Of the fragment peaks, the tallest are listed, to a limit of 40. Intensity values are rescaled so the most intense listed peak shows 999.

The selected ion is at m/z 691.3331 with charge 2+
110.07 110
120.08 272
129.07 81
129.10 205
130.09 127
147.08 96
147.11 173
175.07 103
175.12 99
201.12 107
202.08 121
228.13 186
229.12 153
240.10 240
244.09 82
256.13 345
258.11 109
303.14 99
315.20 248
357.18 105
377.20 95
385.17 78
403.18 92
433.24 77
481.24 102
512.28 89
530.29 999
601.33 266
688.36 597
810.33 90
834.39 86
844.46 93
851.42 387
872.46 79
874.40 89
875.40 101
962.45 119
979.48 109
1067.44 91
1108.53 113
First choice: SSVEQYSAPGGTAK, almost certain
Calculated monoisotopic mass: 1380.6521 Da | Mass error: -0.3 ppm | Backbone bonds with an ion: 9 of 13 | Protein: Argininosuccinate lyase (ASL, A0A671W5Y1) | Taxon: Sparus aurata | Measured neutral mass: 1380.652 Da | Residues the ladder does not order: G10-A13
Ion assignments: 129.10 (y1-H2O), 130.09 (y1-NH3), 147.08 (a2), 147.11 (y1), 175.07 (b2), 201.12 (y2-NH3), 229.12 (int(VE)), 240.10 (int(EQ-H2O)), 256.13 (b3-H2O), 258.11 (int(EQ)), 357.18 (int(VEQ)), 385.17 (b4-H2O), 403.18 (b4), 433.24 (y5), 481.24 (y10-H2O^2), 512.28 (y6-H2O), 530.29 (y6), 601.33 (y7), 688.36 (y8), 834.39 (y9-NH3), 851.42 (y9), 962.45 (y10-NH3), 979.48 (y10), 1108.53 (y11)

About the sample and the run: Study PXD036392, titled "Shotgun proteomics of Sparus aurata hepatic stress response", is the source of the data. The sample was taken from Sparus aurata. The protein sample was treated with trypsin for digestion. What were the spectra measured on? Q Exactive.